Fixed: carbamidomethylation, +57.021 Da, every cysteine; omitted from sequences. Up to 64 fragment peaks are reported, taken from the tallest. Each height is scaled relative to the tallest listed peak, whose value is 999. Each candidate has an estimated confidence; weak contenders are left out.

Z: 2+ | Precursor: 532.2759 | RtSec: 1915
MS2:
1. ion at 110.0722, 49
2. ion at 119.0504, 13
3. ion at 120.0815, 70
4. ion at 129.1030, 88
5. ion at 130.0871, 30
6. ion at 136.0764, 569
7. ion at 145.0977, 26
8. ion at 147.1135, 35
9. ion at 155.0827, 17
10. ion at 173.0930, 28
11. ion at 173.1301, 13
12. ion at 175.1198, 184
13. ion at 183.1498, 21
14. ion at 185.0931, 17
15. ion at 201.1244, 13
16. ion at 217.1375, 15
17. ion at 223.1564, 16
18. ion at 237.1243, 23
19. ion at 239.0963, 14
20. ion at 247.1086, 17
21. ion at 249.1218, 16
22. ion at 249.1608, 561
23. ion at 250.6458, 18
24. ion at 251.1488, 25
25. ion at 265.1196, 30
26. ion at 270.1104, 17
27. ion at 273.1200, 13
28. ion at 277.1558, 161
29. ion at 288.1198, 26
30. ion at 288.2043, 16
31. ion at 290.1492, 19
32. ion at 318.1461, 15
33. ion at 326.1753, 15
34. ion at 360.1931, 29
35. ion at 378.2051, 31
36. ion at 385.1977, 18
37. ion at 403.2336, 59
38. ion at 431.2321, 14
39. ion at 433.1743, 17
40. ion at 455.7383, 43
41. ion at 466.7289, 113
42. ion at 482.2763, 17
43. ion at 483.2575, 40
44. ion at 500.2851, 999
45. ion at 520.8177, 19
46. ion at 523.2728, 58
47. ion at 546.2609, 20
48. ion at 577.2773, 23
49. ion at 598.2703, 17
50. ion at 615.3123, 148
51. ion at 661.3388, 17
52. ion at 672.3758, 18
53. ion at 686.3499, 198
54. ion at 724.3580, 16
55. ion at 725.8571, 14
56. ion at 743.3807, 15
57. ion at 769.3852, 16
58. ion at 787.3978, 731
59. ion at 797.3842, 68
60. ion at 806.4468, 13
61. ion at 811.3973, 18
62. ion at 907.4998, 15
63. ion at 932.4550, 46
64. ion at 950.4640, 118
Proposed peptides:
* LYTADPLDR, 99%
Formula: C47H74N12O16 | Calculated mass: 1062.5346 Da | Backbone bonds with an ion: 8 of 8 | From protein: Protein DDI1 homolog 1 (DDI1, Q8WTU0) | Observed mass: 1062.537 Da | Order taken from the database: none
Interpreted peaks:
| m/z | ion |
|---|---|
| 175.1198 | y1 |
| 290.1492 | y2 |
| 403.2336 | y3 |
| 500.2851 | y4 |
| 250.6458 | y4^2 |
| 615.3123 | y5 |
| 686.3499 | y6 |
| 787.3978 | y7 |
| 950.4640 | y8 |
| 277.1558 | b2 |
| 378.2051 | b3 |
| 273.1200 | y2-17 |
| 482.2763 | y4-18 |
| 483.2575 | y4-17 |
| 769.3852 | y7-18 |
| 385.1977 | y7-18^2 |
| 932.4550 | y8-18 |
| 466.7289 | y8-18^2 |
| 360.1931 | b3-18 |
| 431.2321 | b4-18 |
| 546.2609 | b5-18 |
| 249.1608 | a2 |
| 523.2728 | precursor-18^2 |
| 145.0977 | internal-TA-28 |
| 155.0827 | internal-TA-18 |
| 173.0930 | internal-TA |
| 237.1243 | internal-YT-28 |
| 247.1086 | internal-YT-18 |
| 265.1196 | internal-YT |
| 270.1104 | internal-TAD-18 |
| 288.1198 | internal-TAD |
| 326.1753 | internal-DPL |
| 136.0764 | Y immonium |

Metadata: The biological material was derived from Homo sapiens. Digest: trypsin. MS2 fragmentation method: HCD.